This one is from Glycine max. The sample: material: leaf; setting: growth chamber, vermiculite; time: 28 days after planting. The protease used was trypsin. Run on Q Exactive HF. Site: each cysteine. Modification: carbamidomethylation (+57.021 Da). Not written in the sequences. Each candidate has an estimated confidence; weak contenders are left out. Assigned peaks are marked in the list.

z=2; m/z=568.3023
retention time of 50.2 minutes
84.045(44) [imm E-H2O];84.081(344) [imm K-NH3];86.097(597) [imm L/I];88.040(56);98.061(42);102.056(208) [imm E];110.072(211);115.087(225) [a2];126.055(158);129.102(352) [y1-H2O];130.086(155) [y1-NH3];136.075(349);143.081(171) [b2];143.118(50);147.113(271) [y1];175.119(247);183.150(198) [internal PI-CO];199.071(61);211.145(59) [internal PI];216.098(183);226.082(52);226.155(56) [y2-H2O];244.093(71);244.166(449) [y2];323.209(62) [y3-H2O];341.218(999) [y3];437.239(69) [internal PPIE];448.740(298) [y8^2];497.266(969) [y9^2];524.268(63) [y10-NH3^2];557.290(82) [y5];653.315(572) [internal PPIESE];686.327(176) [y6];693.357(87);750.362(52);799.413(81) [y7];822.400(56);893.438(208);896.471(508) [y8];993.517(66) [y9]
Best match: AAPPIESEPPK
Assignment confidence: almost certain
Modifications: none | Molecular formula: C51H82N12O17 | Calculated monoisotopic mass: 1134.5921 Da | Error: -1.8 ppm | Backbone bonds with an ion: 8 of 10 | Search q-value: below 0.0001 | Protein's organism: Glycine max | Stretches of unproven order: S7-E8